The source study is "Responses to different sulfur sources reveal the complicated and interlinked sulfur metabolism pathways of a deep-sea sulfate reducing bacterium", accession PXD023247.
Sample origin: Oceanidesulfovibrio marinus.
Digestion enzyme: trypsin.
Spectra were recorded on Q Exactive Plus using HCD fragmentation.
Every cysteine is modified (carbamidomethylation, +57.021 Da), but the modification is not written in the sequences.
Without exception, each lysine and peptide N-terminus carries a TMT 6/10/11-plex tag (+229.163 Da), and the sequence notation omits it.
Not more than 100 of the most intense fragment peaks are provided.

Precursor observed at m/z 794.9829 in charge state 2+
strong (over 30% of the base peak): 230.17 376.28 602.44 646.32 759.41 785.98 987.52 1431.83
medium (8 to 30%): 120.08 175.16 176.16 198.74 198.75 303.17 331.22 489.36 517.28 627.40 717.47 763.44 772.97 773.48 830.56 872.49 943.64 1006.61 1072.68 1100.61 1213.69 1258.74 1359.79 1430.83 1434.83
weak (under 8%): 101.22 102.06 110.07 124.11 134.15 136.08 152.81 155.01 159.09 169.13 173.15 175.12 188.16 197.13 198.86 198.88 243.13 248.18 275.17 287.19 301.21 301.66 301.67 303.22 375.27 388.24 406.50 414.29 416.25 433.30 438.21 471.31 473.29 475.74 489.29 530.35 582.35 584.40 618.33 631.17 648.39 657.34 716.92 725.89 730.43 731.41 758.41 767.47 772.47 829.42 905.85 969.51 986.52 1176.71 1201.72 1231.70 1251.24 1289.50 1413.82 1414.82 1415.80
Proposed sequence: TGEEIIDLLK (0.99)
Modified residues: only the fixed ones; Elemental formula: C66[13C]8H127N13[15N]2O22; Calculated mass: 1587.9489 Da; Error: +1.5 ppm; Intensity explained: 65%; Bond coverage: 9 of 9; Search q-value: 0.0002; Source protein: ABC transporter ATP-binding protein (DQK91_08405, A0A6P1ZKI8); Protein positions: 184-193; Species: Oceanidesulfovibrio marinus; Neutral mass: 1587.951 Da
Peak labels:
y3 602.44
y1 376.28
whole tag 230.17
b7 987.52
b4 646.32
precursor-H2O^2+ 785.98
b5 759.41
y2 489.36
y4 717.47
b3 517.28
b8 1100.61
b1 331.22
y5 830.56
b9 1213.69
b6 872.49
y6 943.64
y9 1258.74
y7 1072.68
a1 303.22
a4 618.33
b2 388.24
a5 731.41
a3 489.29
internal-EI 243.13
y8 1201.72
b7-H2O 969.51
E immonium 102.06